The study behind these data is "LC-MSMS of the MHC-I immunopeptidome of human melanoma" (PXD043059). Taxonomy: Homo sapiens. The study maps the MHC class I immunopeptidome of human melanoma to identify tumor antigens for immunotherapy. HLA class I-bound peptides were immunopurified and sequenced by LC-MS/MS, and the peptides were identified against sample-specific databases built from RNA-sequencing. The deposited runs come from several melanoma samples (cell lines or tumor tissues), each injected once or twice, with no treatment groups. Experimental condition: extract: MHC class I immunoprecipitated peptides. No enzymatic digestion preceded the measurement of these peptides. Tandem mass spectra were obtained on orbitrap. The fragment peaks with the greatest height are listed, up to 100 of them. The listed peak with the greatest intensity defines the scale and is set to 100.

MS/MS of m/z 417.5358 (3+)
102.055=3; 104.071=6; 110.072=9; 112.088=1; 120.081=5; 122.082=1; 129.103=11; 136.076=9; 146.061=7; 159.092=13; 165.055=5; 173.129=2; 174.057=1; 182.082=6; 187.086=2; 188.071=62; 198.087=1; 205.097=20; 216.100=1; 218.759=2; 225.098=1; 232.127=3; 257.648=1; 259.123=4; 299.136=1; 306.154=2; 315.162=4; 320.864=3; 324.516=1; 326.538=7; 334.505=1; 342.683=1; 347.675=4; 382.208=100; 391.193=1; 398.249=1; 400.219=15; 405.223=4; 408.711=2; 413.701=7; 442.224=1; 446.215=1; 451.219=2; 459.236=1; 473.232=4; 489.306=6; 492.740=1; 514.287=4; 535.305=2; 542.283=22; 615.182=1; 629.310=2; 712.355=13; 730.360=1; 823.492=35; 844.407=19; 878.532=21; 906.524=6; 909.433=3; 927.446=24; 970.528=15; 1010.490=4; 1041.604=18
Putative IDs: {"RTFHSTNTTW": "secure"}
PTMs: none
Chemical formula: C55H79N17O17
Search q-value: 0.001
Protein match: Lysosomal-trafficking regulator (LYST, Q99698)
Location: 3270-3279
Organism: Homo sapiens
Neutral mass: 1249.586 Da
Residues whose order the peaks leave open: R1-F3
Ion assignments:
205.097,y(1)
405.223,b(3)
542.283,b(4)
629.310,b(5)
315.162,b(5)++
730.360,b(6)
844.407,b(7)
473.232,b(8)++
187.086,y(1)-H2O
306.154,b(5)-H2O++
712.355,b(6)-H2O
413.701,b(7)-H2O++
927.446,b(8)-H2O
514.287,a(4)
110.072,imm(H)
112.088,imm(R-NH3)
120.081,imm(F)
159.092,imm(W)